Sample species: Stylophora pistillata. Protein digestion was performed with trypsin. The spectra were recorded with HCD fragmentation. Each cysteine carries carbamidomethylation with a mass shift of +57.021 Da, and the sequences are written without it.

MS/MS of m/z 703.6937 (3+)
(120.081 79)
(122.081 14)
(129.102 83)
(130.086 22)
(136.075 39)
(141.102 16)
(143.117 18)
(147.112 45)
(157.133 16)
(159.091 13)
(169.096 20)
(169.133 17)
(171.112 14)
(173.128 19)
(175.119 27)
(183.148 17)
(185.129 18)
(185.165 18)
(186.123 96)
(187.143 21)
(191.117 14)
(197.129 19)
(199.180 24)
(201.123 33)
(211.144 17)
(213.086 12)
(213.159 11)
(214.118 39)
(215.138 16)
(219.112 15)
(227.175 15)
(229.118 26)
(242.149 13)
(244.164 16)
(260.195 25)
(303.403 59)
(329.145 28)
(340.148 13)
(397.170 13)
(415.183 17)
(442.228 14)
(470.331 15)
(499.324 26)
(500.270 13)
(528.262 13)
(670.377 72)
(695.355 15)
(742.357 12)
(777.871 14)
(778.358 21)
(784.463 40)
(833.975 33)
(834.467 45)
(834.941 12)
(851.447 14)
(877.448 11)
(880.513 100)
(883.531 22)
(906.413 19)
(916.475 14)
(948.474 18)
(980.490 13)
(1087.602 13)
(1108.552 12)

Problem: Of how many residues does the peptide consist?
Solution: It contains 18 residues.

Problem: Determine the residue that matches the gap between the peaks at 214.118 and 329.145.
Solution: The match is aspartate (D): gap 115.027, residue mass 115.027.

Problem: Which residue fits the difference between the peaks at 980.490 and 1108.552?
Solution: The observed gap, 128.062, agrees with the residue mass of glutamine (Q), 128.059.

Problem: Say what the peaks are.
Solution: y1 = 147.112; y2 = 260.195; y3++ = 187.143; y4 = 470.331; y8 = 980.490; y9 = 1108.552; y12++ = 742.357; y13++ = 777.871; y16++ = 948.474; b2 = 214.118; b3 = 329.145; b4 = 442.228; y1-H2O = 129.102; y1-NH3 = 130.086; y16-CH4SO++ = 916.475; a2 = 186.123

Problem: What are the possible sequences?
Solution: NVDLLADM(ox)IQEHDEPILK
Probability: 99%

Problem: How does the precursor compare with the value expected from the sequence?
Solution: The error is +6.3 ppm, given a calculated m/z of 703.6893.

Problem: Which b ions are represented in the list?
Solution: b2, b3 and b4.

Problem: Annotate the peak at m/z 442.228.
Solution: For m/z 442.228, the assignment is b4: the first 4 residues (NVDL), charge 1+.